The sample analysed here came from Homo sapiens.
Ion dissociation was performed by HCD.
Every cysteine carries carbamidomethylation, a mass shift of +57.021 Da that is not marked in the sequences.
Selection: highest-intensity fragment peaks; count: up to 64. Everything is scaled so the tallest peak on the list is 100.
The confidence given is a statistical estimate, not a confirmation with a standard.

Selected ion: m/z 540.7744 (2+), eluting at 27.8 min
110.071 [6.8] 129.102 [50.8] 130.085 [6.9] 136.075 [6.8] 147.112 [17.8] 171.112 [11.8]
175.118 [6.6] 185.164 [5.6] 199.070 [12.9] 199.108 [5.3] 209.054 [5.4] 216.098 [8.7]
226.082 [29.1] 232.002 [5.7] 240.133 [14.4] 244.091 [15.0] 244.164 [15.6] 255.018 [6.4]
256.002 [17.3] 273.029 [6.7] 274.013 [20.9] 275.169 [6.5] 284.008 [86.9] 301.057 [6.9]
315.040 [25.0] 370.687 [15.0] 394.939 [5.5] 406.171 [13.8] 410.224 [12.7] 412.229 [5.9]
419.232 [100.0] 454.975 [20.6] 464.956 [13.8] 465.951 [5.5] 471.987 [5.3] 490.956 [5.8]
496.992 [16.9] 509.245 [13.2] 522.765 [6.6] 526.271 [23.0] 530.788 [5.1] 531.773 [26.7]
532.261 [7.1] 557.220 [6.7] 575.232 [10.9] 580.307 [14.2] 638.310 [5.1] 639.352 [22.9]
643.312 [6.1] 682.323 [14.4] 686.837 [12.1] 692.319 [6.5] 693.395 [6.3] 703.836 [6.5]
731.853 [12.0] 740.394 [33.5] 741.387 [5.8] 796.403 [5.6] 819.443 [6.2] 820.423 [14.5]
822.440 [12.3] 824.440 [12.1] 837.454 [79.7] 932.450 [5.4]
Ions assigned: immonium H 110.071 | y1-H2O 129.102 | y1-NH3 130.085 | y1 147.112 | int PT-CO 171.112 | int PT 199.108 | a2 216.098 | b2-H2O 226.082 | b2 244.091 | y2 275.169 | y7-H2O(2+) 410.224 | y3 412.229 | y7(2+) 419.232 | y4-NH3 509.245 | y4 526.271 | precursor-H2O(2+) 531.773 | precursor-NH3(2+) 532.261 | y5 639.352 | y6 740.394 | y7-H2O 819.443 | y7-NH3 820.423 | y7 837.454
Sequence: ENPTINHQK
Estimated confidence: 0.99
Mods: none
Formula: C45H73N15O16
Cleavages seen: 7 of 8
Protein match: Condensin complex subunit 1 (NCAPD2, Q15021)
Position in protein: 207-215
Neutral mass: 1079.534 Da
Residues the ladder does not order: E1-N2